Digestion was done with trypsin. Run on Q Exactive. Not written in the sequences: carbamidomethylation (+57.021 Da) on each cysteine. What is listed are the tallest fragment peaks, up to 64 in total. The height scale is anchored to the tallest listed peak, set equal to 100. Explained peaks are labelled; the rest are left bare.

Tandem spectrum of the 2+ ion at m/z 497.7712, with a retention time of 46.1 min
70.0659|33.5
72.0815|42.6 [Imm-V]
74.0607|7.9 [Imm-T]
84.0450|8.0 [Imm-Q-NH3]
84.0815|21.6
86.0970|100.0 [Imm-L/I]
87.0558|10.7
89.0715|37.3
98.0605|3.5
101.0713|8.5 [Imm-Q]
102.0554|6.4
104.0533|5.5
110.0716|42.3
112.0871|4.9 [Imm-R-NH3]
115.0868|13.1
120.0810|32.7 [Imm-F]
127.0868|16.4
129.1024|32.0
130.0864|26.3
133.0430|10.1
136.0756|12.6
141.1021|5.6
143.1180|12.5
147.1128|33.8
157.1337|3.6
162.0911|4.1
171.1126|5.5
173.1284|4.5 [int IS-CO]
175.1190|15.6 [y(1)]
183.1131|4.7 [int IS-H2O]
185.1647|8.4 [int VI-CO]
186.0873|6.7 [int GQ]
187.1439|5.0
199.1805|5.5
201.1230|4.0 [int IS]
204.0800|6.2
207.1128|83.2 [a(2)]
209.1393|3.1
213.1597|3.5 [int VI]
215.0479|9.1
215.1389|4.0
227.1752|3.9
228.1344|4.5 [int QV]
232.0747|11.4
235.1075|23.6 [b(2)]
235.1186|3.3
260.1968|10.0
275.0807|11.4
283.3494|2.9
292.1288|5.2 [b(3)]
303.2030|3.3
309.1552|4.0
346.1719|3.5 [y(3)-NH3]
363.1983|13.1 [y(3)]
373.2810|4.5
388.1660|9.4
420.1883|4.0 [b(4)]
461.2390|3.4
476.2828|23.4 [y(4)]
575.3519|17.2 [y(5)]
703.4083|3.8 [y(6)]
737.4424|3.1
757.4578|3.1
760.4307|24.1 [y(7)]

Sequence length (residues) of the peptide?
Residue count: 9.

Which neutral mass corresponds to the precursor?
993.528 Da, found by subtracting 1.00728 from the m/z and multiplying the difference by 2.

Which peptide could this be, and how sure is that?
SFGQVISTR
Estimated confidence: 0.99

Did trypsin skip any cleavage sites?
No site was missed.

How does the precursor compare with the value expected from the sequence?
Computed m/z 497.7694, giving +3.5 ppm error.